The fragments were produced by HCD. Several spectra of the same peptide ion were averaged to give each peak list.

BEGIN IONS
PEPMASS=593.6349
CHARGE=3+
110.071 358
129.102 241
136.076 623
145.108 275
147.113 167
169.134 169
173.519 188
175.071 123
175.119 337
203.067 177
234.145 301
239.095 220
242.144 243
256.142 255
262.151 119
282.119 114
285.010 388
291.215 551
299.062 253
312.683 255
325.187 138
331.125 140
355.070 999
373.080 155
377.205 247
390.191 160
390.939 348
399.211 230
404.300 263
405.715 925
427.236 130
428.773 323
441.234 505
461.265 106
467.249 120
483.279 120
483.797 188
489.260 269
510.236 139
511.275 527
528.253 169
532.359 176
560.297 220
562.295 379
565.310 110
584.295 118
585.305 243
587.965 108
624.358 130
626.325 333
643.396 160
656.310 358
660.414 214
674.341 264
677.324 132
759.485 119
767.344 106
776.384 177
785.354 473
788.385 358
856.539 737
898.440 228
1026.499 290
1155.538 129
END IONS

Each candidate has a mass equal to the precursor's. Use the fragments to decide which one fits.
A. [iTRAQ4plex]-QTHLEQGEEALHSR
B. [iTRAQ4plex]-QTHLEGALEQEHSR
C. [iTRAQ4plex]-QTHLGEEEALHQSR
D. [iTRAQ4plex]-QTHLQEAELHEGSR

B. Ion types: b and y; matched: 12 for A, 18 for B, 8 for C and 9 for D.

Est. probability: 99%
Marked peaks:
imm. H 110.07
cleaved tag 145.11
y(1) 175.12
b(3)²⁺ 256.14
y(2) 262.15
b(4)²⁺ 312.68
b(5)²⁺ 377.21
y(3) 399.21
b(6)²⁺ 405.72
b(7)²⁺ 441.23
a(3) 483.28
b(8)-NH3²⁺ 489.26
y(4)-H2O 510.24
b(3) 511.28
y(4) 528.25
b(9)²⁺ 562.30
precursor-NH3³⁺ 587.97
b(4) 624.36
b(10)²⁺ 626.33
y(5) 656.31
y(6)-H2O 767.34
y(6) 785.35
y(7) 898.44
y(9) 1026.50
y(10) 1155.54